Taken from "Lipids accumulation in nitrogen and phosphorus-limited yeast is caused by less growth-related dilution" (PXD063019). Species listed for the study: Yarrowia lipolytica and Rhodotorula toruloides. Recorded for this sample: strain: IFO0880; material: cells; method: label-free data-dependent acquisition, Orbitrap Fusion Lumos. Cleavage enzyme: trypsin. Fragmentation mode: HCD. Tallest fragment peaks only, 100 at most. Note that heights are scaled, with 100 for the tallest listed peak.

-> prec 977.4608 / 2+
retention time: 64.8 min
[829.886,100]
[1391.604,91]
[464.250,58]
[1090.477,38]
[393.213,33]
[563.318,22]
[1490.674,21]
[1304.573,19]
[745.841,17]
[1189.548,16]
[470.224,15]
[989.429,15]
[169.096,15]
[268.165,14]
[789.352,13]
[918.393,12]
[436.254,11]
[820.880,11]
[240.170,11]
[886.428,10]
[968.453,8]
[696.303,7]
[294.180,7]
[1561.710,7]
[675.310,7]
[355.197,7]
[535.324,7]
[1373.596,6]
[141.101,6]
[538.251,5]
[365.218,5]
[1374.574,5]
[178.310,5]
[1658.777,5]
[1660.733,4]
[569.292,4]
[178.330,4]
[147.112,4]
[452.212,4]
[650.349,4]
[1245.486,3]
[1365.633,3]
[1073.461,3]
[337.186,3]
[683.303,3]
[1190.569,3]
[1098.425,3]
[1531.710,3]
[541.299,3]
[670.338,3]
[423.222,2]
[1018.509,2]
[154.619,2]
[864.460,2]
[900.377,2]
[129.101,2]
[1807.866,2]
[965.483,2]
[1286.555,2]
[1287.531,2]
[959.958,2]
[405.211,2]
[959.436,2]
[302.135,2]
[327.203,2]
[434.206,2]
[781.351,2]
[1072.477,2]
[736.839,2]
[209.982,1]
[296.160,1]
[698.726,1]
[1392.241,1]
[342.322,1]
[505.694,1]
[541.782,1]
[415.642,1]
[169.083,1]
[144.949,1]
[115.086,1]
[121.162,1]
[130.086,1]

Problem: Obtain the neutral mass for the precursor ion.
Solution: 1952.907 Da; that is (m/z − 1.00728) times 2.

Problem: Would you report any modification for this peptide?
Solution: The answer is yes: cyclisation to pyroglutamate on the N-terminus.

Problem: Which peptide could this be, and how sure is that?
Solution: {"(pyro)-QALPAVSDVTAENHDEFK": "near certain"}

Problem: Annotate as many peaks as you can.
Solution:
y1+: 147.112
y2+: 294.180
y3+: 423.222
y4+: 538.251
y5+: 675.310
y6+: 789.352
y7+: 918.393
y8+: 989.429
y9+: 1090.477
y10+: 1189.548
y11+: 1304.573
y12+: 1391.604
y12++: 696.303
y13+: 1490.674
y13++: 745.841
y14+: 1561.710
y14++: 781.351
y15+: 1658.777
y15++: 829.886
y16++: 886.428
b3+: 296.160
b4+: 393.213
b5+: 464.250
b6+: 563.318
b7+: 650.349
b10+: 965.483
b15+: 1531.710
b16+: 1660.733
y1-H2O+: 129.101
y1-NH3+: 130.086
y3-H2O+: 405.211
y7-H2O+: 900.377
y9-H2O+: 1072.477
y9-NH3+: 1073.461
y11-H2O+: 1286.555
y12-H2O+: 1373.596
y12-NH3+: 1374.574
y13-H2O++: 736.839
y15-H2O++: 820.880
b11-H2O+: 1018.509
a3+: 268.165
a4+: 365.218
a5+: 436.254
a6+: 535.324
p-H2O++: 968.453
int(PA-CO): 141.101
int(PA): 169.096
int(VSD): 302.135
int(PAVS): 355.197
int(PAVSD): 470.224
int(PAVSDV): 569.292

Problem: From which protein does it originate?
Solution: Protein disulfide-isomerase (FGENESH: predicted gene_13.52, A0A0K3CT26, Rhodotorula toruloides), residues 175 to 192; the same sequence is also encoded elsewhere (other genes: 3).

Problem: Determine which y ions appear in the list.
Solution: y1, y2, y3, y4, y5, y6, y7, y8, y9, y10, y11, y12, y13, y14, y15 and y16.

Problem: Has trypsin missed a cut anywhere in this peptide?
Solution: Zero missed sites.